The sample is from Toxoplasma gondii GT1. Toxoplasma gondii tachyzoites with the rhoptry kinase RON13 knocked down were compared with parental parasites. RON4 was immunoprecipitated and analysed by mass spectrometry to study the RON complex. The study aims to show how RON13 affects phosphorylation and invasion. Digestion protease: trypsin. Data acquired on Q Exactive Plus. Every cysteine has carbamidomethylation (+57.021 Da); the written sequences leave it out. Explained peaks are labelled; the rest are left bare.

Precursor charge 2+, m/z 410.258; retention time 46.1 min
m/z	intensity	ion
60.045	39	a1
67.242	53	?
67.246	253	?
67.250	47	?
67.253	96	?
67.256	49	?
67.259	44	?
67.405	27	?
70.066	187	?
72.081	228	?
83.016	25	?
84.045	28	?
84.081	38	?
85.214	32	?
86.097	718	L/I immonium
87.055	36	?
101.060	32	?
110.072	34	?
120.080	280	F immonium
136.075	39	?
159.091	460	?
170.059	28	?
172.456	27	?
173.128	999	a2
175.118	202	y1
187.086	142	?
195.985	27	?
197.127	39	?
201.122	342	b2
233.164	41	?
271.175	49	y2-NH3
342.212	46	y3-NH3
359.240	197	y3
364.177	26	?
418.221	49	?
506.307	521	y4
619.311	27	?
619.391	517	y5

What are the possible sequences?
SLLFALR
Reliability: 0.95

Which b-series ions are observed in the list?
b2.

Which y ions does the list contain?
y1, y3, y4 and y5.

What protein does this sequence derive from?
Saccharopine dehydrogenase domain-containing protein (TGGT1_215290, A0A125YHC9), residues 318 to 324.